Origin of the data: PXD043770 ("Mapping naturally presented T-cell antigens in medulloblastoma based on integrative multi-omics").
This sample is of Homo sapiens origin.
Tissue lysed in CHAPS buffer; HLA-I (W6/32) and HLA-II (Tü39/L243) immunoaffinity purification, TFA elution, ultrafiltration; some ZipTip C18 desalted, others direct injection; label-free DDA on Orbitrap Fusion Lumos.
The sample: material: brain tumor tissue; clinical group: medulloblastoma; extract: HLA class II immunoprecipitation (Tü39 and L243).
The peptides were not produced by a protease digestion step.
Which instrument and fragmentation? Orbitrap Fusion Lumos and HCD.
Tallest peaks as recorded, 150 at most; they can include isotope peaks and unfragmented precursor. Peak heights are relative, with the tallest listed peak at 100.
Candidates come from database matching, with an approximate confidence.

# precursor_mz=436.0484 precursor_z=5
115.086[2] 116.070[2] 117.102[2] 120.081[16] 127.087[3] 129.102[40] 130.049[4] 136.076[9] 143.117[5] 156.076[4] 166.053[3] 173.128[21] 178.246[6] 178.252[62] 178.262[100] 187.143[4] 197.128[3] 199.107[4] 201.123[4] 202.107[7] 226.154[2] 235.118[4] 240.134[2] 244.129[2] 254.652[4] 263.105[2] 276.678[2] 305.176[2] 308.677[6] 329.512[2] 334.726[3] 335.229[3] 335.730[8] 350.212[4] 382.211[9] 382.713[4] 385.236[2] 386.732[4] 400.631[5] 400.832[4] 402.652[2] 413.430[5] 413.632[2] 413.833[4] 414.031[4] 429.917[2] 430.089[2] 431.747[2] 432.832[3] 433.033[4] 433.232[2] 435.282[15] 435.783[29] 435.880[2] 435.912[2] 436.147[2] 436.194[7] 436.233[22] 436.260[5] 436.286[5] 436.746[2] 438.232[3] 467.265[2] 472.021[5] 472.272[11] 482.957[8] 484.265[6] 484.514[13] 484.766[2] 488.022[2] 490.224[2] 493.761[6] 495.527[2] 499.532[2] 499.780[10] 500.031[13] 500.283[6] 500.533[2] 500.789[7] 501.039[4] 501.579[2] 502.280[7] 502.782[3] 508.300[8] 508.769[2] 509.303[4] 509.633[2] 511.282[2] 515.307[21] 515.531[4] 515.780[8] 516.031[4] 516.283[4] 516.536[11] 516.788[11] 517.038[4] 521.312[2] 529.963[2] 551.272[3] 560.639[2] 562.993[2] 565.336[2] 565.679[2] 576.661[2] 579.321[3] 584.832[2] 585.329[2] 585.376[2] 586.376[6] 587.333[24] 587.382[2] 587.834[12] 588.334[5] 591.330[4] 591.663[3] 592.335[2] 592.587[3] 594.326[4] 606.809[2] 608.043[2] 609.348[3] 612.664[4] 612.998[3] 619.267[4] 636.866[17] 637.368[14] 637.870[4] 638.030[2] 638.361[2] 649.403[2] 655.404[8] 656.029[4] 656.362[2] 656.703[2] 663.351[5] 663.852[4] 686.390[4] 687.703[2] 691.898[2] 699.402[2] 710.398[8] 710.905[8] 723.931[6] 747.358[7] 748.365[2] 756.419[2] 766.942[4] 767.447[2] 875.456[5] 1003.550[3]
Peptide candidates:
1. IPGTKM[+15.9949]IFVGIKKKEERAD 0.98
Formula: C97H166N26O28S | Theoretical neutral mass: 2175.2086 Da | Explained intensity: 20% | Cleavages seen: 12 of 18 | Source protein: Cytochrome c (CYCS, P99999)
Assignments: 490.224 = y4+; 619.267 = y5+; 747.358 = y6+; 875.456 = y7+; 438.232 = y7++; 636.866 = y11++; 710.398 = y12++; 766.942 = y13++; 560.639 = y14+++; 656.029 = y17+++; 413.430 = y18^5; 1003.550 = b9+; 502.280 = b9++; 587.333 = b11++; 562.993 = b15+++; 493.761 = y8-NH3++; 120.081 = immonium F; 413.632 = y18^5 iso1; 413.833 = y18^5 iso2; 414.031 = y18^5 iso3; 502.782 = b9++ iso1; 587.834 = b11++ iso1; 588.334 = b11++ iso2; 637.368 = y11++ iso1; 637.870 = y11++ iso2; 656.362 = y17+++ iso1; 656.703 = y17+++ iso2; 710.905 = y12++ iso1; 748.365 = y6+ iso1; 767.447 = y13++ iso1